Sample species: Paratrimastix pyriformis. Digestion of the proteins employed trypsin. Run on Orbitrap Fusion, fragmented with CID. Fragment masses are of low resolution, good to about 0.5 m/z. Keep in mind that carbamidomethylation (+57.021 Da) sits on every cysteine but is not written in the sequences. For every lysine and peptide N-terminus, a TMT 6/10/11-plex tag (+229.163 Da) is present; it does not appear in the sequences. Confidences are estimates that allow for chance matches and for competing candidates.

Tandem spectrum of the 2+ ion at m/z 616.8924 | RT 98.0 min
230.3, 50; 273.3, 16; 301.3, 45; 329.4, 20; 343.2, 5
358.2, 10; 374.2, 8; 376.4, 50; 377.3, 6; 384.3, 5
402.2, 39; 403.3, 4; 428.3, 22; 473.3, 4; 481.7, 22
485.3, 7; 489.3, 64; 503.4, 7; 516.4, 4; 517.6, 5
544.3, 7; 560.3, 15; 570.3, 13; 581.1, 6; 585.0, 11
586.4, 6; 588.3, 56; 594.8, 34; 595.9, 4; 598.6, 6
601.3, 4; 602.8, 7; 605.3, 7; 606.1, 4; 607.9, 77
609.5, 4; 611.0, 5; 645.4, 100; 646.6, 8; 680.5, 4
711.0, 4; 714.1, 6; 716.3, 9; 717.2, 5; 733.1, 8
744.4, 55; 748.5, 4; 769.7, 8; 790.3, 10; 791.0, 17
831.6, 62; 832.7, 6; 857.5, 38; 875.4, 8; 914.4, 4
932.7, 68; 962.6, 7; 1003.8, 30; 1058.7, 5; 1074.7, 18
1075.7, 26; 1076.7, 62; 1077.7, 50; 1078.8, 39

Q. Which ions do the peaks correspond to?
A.
ion	m/z
y1 +K	376.4
y2 +L	489.3
y5 +WGV	831.6
y6 +T	932.7
b1 +A	301.3
b2 +T	402.2
b3 +W	588.3
b5 +GV	744.4
b6 +L	857.5
y1-H2O	358.2
b2-H2O	384.3
b3-H2O	570.3
a1	273.3
a2	374.2
a3	560.3
y4 or b4	645.4
prec-H2O++	607.9
y1 13C	377.3
b2 13C	403.3
y5 13C	832.7

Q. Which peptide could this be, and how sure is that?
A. ATWGVLK
Probability: 0.99
Other candidates: nothing close

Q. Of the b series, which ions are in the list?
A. b1, b2, b3, b5 and b6.

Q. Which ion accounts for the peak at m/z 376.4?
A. m/z 376.4 is due to y1, that is, the last residue (K), charge 1+.